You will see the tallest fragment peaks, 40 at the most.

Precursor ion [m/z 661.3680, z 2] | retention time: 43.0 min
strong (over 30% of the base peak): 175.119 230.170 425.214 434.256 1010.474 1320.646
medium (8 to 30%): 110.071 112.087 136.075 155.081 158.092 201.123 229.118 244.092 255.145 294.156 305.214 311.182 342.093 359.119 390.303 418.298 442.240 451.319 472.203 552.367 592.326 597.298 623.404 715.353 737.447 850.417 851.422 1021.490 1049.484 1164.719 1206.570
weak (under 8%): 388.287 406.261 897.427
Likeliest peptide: LDQDINATK(+304.21), 90%
Mods: a TMTpro tag on K9; Elemental formula: C50[13C]7H97N13[15N]2O20; Precursor error: +0.3 ppm; Bond coverage: 6 of 8; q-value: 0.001; Observed mass: 1320.721 Da; Order not fixed by the main ion series: L1-D2, Q3-D4
Annotation: 451.319 (y1) | 552.367 (y2) | 623.404 (y3) | 737.447 (y4) | 229.118 (b2) | 472.203 (b4) | 201.123 (a2) | 305.214 (whole tag)

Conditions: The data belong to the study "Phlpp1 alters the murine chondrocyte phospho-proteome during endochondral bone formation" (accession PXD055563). The sample analysed here came from Mus musculus. Conditions of this sample: material: chondrocytes; extract: total protein (unenriched); fraction: 12. Proteolysis was carried out with trypsin. The instrument used was Orbitrap Fusion Lumos.